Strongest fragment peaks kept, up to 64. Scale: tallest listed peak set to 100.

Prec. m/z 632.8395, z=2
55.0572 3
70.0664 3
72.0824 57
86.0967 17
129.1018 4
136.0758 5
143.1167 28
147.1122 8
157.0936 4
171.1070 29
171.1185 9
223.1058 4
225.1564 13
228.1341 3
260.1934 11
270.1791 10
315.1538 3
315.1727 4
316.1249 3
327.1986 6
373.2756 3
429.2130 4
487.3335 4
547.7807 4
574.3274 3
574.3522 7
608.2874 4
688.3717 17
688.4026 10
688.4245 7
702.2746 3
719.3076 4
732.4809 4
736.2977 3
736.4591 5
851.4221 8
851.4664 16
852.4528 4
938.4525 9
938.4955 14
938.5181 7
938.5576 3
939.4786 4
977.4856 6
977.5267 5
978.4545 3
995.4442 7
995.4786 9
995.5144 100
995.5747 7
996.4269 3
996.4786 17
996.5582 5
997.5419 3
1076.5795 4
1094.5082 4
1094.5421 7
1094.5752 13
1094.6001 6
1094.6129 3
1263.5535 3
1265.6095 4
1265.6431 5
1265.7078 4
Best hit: GLVGSYNSNIIK
Assignment confidence: 0.99
Lower-ranked matches: none close
Mods: none; Calculated monoisotopic mass: 1263.6823 Da; Precursor error: -14.1 ppm; Bond coverage: 10 of 11; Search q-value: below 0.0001; Protein: ATP synthase gamma chain (atpG, A5VIR0); Location: 95-106; Species: Limosilactobacillus reuteri; Neutral mass: 1263.664 Da
Explained peaks:
55.0572 3 n/a
70.0664 3 n/a
72.0824 57 imm(V)
86.0967 17 imm(L/I)
129.1018 4 y_1-H2O
136.0758 5 imm(Y)
143.1167 28 a_2
147.1122 8 y_1
157.0936 4 int(VG)
171.1070 29 n/a
171.1185 9 b_2
223.1058 4 n/a
225.1564 13 n/a
228.1341 3 int(NI)
260.1934 11 y_2
270.1791 10 b_3
315.1538 3 n/a
315.1727 4 n/a
316.1249 3 int(NSN)
327.1986 6 b_4
373.2756 3 y_3
429.2130 4 int(NSNI)
487.3335 4 y_4
547.7807 4 y_10++
574.3274 3 n/a
574.3522 7 y_5
608.2874 4 n/a
688.3717 17 n/a
688.4026 10 y_6
688.4245 7 n/a
702.2746 3 n/a
719.3076 4 n/a
732.4809 4 n/a
736.2977 3 n/a
736.4591 5 n/a
851.4221 8 n/a
851.4664 16 y_7
852.4528 4 n/a
938.4525 9 n/a
938.4955 14 y_8
938.5181 7 n/a
938.5576 3 n/a
939.4786 4 n/a
977.4856 6 y_9-H2O
977.5267 5 n/a
978.4545 3 y_9-NH3
995.4442 7 n/a
995.4786 9 n/a
995.5144 100 y_9
995.5747 7 n/a
996.4269 3 n/a
996.4786 17 n/a
996.5582 5 n/a
997.5419 3 n/a
1076.5795 4 y_10-H2O
1094.5082 4 n/a
1094.5421 7 n/a
1094.5752 13 y_10
1094.6001 6 n/a
1094.6129 3 n/a
1263.5535 3 n/a
1265.6095 4 n/a
1265.6431 5 n/a
1265.7078 4 n/a

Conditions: Sample details: organism: Lactobacillus reuteri; strain: ATCC 23272; material: cell pellet; time: 60 h growth; medium: MRS broth, anaerobic. Proteolysis: trypsin. Acquisition was done on TripleTOF 5600.